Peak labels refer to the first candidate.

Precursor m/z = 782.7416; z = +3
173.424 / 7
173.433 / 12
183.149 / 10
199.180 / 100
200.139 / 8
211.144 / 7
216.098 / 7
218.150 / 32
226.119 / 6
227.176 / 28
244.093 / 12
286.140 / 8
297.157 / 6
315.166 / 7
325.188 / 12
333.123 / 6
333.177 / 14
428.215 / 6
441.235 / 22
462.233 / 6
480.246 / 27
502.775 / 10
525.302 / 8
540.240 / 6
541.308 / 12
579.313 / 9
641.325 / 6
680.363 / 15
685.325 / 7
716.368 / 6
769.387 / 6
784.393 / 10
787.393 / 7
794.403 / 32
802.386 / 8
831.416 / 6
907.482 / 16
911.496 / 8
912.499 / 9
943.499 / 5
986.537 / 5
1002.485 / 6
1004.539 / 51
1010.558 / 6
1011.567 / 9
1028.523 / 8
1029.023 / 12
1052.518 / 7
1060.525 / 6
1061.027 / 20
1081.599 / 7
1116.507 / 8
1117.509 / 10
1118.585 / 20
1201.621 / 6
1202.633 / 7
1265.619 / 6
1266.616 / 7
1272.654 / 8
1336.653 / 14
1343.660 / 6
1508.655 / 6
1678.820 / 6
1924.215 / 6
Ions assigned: 218.150 y2 | 333.177 y3 | 480.246 y4 | 579.313 y5 | 680.363 y6 | 794.403 y7 | 907.482 y8 | 1004.539 y9 | 502.775 y9(2+) | 1118.585 y10 | 1265.619 y11 | 1336.653 y12 | 1060.525 y20(2+) | 227.176 b2 | 911.496 b9 | 1010.558 b10 | 1081.599 b11 | 200.139 y2-H2O | 315.166 y3-H2O | 462.233 y4-H2O | 986.537 y9-H2O | 1201.621 y11-CH4SO | 1272.654 y12-CH4SO | 1028.523 y20-CH4SO(2+) | 199.180 a2 | 183.149 PI-CO internal | 211.144 PI internal | 216.098 NT internal | 244.093 GDA internal | 286.140 IGD internal | 325.188 NPI internal | 333.123 AM[Oxidation]N internal | 525.302 PINTV internal | 912.499 b9 13C | 1029.023 y20-CH4SO(2+) 13C | 1202.633 y11-CH4SO 13C | 1266.616 y11 13C
Candidates:
  LIGDAAKNQVAM[Oxidation]NPINTVFDAK (0.99)
PTMs: oxidation on M12; Elemental formula: C102H168N28O33S; Calculated mass: 2345.2049 Da; Error: -0.8 ppm; Intensity explained: 71%; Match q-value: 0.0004; Measured neutral mass: 2345.203 Da; Stretches of unproven order: G3-Q9, A21-K22

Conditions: The proteins underwent trypsin digestion. Fragmentation was carried out by HCD, with Orbitrap Fusion as the instrument.